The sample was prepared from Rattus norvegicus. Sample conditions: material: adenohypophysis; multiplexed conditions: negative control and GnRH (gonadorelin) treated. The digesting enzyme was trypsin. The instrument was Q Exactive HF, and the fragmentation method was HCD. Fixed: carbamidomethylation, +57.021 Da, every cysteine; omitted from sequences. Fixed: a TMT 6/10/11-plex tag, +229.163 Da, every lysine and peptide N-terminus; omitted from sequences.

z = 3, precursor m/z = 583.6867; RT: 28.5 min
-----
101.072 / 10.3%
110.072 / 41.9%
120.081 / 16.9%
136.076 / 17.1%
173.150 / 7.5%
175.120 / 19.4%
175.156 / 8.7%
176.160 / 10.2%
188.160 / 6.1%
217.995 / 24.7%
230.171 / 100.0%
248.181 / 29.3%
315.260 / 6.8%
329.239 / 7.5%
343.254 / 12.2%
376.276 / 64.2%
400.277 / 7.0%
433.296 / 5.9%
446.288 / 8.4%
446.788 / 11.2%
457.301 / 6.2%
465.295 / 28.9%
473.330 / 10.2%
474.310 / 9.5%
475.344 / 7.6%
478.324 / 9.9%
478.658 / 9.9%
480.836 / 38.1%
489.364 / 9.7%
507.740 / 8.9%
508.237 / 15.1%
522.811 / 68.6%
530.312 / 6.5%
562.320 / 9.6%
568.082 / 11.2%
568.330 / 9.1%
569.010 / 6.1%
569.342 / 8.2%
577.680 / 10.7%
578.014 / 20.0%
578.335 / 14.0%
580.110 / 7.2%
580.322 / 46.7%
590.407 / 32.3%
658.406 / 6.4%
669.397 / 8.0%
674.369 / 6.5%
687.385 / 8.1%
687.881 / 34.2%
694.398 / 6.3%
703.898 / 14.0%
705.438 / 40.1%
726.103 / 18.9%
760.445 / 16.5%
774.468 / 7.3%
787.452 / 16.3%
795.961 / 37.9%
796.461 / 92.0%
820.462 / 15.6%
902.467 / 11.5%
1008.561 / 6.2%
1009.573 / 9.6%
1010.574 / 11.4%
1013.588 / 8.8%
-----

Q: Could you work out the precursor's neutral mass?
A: 1748.038 Da; that is (m/z − 1.00728) times 3.

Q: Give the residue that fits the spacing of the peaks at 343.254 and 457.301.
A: Delta = 114.047; match: asparagine (N) (residue mass 114.043).

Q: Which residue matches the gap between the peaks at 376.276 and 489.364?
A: A gap of 113.088 fits leucine or isoleucine (L/I), residue mass 113.084.

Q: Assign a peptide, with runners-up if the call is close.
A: LNKDN[+0.9840]DTLK (0.99)

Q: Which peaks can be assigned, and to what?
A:
- cleaved tag, 230.171
- a1, 315.260
- b1, 343.254
- y1, 376.276
- b2, 457.301
- b4^2+, 465.295
- y2, 489.364
- b5^2+, 522.811
- prec-H2O^3+, 577.680
- prec-NH3^3+, 578.014
- b6^2+, 580.322
- y3, 590.407
- b8^2+, 687.385
- y8^2+, 703.898
- y4, 705.438
- y5, 820.462

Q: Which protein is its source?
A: Golgi reassembly-stacking protein 2 (Gorasp2, Q9R064), residues 48 to 56.

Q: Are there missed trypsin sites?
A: Missed cleavage count: 1; located after K3.

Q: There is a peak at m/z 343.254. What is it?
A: At m/z 343.254: b1, corresponding to the first residue (L), charge 1+.